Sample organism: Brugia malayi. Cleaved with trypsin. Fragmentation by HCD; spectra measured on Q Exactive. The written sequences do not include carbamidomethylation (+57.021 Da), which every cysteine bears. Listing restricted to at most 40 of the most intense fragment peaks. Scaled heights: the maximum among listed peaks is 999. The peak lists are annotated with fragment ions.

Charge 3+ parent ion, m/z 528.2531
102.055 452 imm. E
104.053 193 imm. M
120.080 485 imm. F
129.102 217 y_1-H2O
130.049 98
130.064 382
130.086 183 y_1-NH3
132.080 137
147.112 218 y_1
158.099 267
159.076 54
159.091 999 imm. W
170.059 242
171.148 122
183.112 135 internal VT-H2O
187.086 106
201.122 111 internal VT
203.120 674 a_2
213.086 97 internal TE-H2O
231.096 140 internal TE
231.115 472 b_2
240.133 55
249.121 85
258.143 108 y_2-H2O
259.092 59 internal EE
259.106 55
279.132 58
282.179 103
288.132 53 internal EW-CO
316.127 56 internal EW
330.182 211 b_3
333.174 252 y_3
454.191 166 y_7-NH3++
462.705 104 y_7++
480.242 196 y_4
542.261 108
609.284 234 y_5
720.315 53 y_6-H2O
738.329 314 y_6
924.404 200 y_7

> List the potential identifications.
#1 MVVVTEWEEFGEK (99%)

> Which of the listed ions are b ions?
b2 and b3.